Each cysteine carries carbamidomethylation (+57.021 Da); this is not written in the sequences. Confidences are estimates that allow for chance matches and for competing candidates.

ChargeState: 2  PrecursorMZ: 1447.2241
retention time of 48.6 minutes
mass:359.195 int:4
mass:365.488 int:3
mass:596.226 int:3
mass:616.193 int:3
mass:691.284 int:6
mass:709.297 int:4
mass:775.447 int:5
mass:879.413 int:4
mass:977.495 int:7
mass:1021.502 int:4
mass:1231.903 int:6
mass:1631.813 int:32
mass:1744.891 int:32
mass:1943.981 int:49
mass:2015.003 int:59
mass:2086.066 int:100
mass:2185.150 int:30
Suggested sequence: YTDESLVAAAQLSYQYISDRFLPDK
Posterior probability: 0.90
Chemical formula: C131H197N31O43 | Calculated monoisotopic mass: 2892.4182 Da | Share of listed intensity explained: 97% | Species: Arabidopsis thaliana
Annotated peaks: 359.20 y3; 596.23 b5; 691.28 b6-H2O; 709.30 b6; 775.45 y6; 879.41 b8; 977.50 y8; 1021.50 b10; 1631.81 y13; 1744.89 y14; 1943.98 y16; 2015.00 y17; 2086.07 y18; 2185.15 y19

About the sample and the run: Material from Arabidopsis thaliana was analysed. Conditions of this sample: material: rosette leaf, StrepTactin affinity eluate. Proteins were proteolysed with trypsin. Measurements were performed with Q Exactive as the instrument.